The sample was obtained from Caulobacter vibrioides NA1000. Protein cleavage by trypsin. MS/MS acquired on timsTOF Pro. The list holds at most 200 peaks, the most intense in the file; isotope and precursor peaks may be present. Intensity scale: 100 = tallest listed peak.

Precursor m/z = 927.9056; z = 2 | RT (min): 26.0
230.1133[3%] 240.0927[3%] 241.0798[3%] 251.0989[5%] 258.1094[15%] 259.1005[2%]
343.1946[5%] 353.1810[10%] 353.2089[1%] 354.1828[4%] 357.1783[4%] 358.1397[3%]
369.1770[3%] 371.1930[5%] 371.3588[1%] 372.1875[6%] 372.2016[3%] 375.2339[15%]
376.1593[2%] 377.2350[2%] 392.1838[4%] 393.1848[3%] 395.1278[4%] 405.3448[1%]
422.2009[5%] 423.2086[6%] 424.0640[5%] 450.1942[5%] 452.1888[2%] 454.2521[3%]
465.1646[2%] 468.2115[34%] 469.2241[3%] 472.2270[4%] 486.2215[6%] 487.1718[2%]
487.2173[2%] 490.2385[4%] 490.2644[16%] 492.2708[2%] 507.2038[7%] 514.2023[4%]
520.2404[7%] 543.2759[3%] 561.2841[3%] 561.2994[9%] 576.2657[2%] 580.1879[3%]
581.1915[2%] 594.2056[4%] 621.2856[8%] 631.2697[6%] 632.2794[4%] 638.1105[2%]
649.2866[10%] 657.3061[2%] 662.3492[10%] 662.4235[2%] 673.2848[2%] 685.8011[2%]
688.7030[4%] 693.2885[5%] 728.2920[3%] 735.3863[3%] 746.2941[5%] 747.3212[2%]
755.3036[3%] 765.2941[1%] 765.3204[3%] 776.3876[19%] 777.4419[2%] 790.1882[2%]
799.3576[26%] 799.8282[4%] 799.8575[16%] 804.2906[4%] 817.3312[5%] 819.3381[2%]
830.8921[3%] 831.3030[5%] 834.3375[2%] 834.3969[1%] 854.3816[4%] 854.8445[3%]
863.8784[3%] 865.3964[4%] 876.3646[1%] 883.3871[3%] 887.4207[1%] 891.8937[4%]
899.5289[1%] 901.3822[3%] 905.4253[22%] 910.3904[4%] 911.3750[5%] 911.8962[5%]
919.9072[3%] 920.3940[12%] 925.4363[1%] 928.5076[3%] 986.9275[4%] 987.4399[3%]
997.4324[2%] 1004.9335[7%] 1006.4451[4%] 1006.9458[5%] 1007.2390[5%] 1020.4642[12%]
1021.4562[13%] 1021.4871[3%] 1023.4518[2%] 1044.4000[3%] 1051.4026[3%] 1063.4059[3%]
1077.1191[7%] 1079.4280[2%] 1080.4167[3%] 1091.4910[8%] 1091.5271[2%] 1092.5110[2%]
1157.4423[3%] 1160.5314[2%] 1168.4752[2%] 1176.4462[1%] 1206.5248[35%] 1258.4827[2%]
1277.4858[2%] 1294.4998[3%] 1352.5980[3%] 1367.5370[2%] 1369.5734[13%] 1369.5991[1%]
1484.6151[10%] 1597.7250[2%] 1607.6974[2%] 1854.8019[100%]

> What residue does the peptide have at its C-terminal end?
Arginine, R.

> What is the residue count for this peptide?
Number of residues: 16.

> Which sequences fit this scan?
- EQLDYDADENTADTVR (prob. 99%)

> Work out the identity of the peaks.
230.1133 → a2
241.0798 → b2-17
258.1094 → b2
343.1946 → a3
353.1810 → b3-18
354.1828 → b3-18 M+1
357.1783 → internal-QLD
371.1930 → b3
375.2339 → y3
392.1838 → internal-LDY
465.1646 → internal-DYDA
468.2115 → b4-18
486.2215 → b4
490.2644 → y4
520.2404 → internal-QLDY
561.2994 → y5
621.2856 → a5
631.2697 → b5-18
649.2866 → b5
662.3492 → y6
746.2941 → b6-18
776.3876 → y7
799.3576 → y14^2
799.8575 → y14^2 M+1
817.3312 → b7-18
854.3816 → y15-18^2
887.4207 → y8-18
905.4253 → y8
1020.4642 → y9
1079.4280 → b9
1091.4910 → y10
1176.4462 → b10-17
1206.5248 → y11
1277.4858 → b11-17
1294.4998 → b11
1369.5734 → y12
1484.6151 → y13
1597.7250 → y14
1854.8019 → p